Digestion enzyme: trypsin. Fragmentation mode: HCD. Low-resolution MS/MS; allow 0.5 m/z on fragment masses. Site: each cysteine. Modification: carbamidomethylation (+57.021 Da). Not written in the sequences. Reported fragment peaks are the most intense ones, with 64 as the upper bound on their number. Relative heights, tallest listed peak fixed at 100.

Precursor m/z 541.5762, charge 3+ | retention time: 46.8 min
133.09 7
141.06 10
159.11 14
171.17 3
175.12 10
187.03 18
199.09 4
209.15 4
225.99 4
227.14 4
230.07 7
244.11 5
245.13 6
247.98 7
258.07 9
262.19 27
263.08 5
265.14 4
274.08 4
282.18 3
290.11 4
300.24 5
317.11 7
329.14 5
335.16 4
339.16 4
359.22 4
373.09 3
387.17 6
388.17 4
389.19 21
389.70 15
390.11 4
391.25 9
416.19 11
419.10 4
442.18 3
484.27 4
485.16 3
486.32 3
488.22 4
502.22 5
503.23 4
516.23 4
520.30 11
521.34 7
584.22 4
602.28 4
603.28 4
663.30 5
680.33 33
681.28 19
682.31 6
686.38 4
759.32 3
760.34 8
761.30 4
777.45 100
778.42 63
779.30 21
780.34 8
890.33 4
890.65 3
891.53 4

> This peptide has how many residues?
14 residues.

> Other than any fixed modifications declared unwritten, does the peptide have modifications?
The answer is no.

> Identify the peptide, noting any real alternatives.
GESCSVLLPCEESR
Confidence in the match: confident, 99%

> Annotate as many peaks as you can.
777.45 [y6] | 778.42 [y6 13C] | 680.33 [y5] | 262.19 [y2] | 389.19 [y6++] | 187.03 [b2] | 159.11 [a2] | 520.30 [y4] | 416.19 [b4-H2O] | 175.12 [y1] | 391.25 [y3] | 760.34 [y6-NH3] | 245.13 [y2-NH3] | 663.30 [y5-NH3] | 761.30 [y6-NH3 13C] | 274.08 [b3] | 602.28 [b6-H2O] | 759.32 [y6-H2O]

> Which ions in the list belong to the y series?
y1, y2, y3, y4, y5 and y6.

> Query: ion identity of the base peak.
That's y6 at m/z 777.45, in other words the last 6 residues (PCEESR), charge 1+.

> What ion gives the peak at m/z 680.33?
Peak at m/z 680.33, assigned y5: the last 5 residues (CEESR), charge 1+.